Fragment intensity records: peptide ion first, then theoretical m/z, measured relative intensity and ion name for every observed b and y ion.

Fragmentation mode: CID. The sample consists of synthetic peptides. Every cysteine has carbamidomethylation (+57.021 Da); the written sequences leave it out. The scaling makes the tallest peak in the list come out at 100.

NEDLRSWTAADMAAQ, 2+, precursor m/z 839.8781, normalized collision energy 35
289.151 8 y3
359.120 11 b3
420.191 9 y4
472.204 5 b4
535.218 23 y5
537.254 1 b9^2
572.773 2 b10^2
604.280 2 y11^2
606.255 24 y6
628.305 22 b5
630.286 19 b11^2
660.822 6 y12^2
677.292 27 y7
695.806 14 b12^2
715.337 16 b6
718.335 16 y13^2
731.325 72 b13^2
766.844 100 b14^2
778.340 31 y8
782.857 16 y14^2
901.416 43 b7
964.419 9 y9
1002.464 45 b8
1051.451 12 y10
1073.501 60 b9
1144.538 82 b10
1207.552 10 y11
1259.565 32 b11
1320.636 7 y12
1390.606 38 b12
1435.663 6 y13
1461.643 58 b13
1532.680 50 b14

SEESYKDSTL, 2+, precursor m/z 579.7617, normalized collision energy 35
217.082 54 b2
233.150 12 y2
320.182 2 y3
346.124 28 b3
362.661 2 b6^2
433.157 17 b4
435.209 4 y4
463.691 5 b8^2
471.724 11 y8^2
514.214 38 b9^2
536.246 3 y9^2
563.304 50 y5
596.220 15 b5
724.315 6 b6
726.367 39 y6
813.399 68 y7
839.342 6 b7
926.374 19 b8
942.441 100 y8
1027.422 47 b9

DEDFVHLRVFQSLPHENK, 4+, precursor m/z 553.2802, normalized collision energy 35
245.077 5 b2
261.156 2 y2
312.659 7 y5^2
360.104 4 b3
452.246 2 y11^3
462.898 2 b11^3
489.940 4 y12^3
491.909 2 b12^3
507.172 3 b4
527.257 5 y4
529.604 3 b13^3
535.627 13 y13^3
568.650 11 y14^3
606.241 5 b5
607.641 3 b15^3
617.672 14 y15^3
624.310 17 y5
650.655 13 b16^3
656.015 100 y16^3
677.865 2 y11^2
688.669 4 b17^3
693.844 4 b11^2
699.029 2 y17^3
734.407 3 y12^2
737.394 16 y6
793.902 3 b13^2
802.936 6 y13^2
852.471 1 y14^2

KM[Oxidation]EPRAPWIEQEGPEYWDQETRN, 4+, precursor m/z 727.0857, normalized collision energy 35
289.162 6 y2
390.210 19 y3
474.712 12 y7^2
519.252 19 y4
556.244 12 y8^2
563.297 6 b9^2
598.954 31 b15^3
647.311 19 y5
653.309 25 b16^3
715.335 12 b17^3
753.677 19 b18^3
756.369 25 b12^2
762.338 38 y6
784.880 19 b13^2
796.364 25 b19^3
833.406 6 b14^2
834.388 6 y20^3
839.378 94 b20^3
873.060 38 b21^3
897.928 88 b15^2
948.417 19 y7
979.459 100 b16^2
1072.499 19 b17^2
1130.012 12 b18^2

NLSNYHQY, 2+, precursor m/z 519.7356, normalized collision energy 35
182.081 3 y1
228.134 31 b2
310.140 2 y2
315.166 4 b3
406.172 2 y6^2
429.209 6 b4
447.199 9 y3
462.714 9 y7^2
592.273 4 b5
610.262 9 y4
724.305 17 y5
729.331 2 b6
811.337 100 y6
857.390 3 b7

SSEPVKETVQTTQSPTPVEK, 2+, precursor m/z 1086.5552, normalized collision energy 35
375.224 2 y3
472.277 59 y4
500.235 11 b5
573.324 4 y5
608.314 2 y11^2
628.330 4 b6
644.325 2 b12^2
670.377 42 y6
757.409 91 y7
800.397 3 b15^2
836.941 30 y15^2
850.921 4 b16^2
858.420 16 b8
885.468 10 y8
886.475 10 y16^2
899.447 3 b17^2
935.002 100 y17^2
948.981 2 b18^2
957.489 32 b9
986.515 52 y9
999.523 10 y18^2
1013.502 9 b19^2
1043.039 7 y19^2
1186.595 16 b11
1215.622 60 y11
1287.643 12 b12
1314.690 38 y12
1415.738 94 y13
1502.733 30 b14
1544.780 53 y14
1599.786 2 b15
1672.875 14 y15
1700.834 23 b16
1771.944 4 y16
1868.996 2 y17
1896.955 6 b18

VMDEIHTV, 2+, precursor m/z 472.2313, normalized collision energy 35
219.134 2 y2
231.116 23 b2
346.143 6 b3
356.193 6 y3
357.177 1 y6^2
413.692 7 b7^2
422.697 11 y7^2
588.270 4 b5
598.320 7 y5
713.346 100 y6
725.329 3 b6
826.376 2 b7
844.387 9 y7

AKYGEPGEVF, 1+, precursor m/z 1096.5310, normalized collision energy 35
548.271 51 y5
549.267 21 b5
646.320 4 b6
677.314 2 y6
703.341 3 b7
734.336 3 y7
832.384 33 b8
897.399 12 y8
931.452 100 b9
1025.494 6 y9

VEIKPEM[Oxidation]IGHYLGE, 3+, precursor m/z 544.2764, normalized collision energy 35
205.082 6 y2
229.118 18 b2
284.179 8 b5^2
318.166 2 y3
342.202 2 b3
394.701 1 y7^2
422.218 7 b7^2
468.218 2 y8^2
470.297 3 b4
478.760 2 b8^2
481.229 3 y4
507.270 3 b9^2
532.740 7 y9^2
575.800 3 b10^2
581.266 3 y10^2
618.288 1 y5
645.313 10 y11^2
657.332 9 b11^2
675.310 7 y6
696.393 2 b6
701.855 100 y12^2
713.874 57 b12^2
742.384 55 b13^2
766.377 31 y13^2
788.394 4 y7
843.428 3 b7
1161.525 4 y10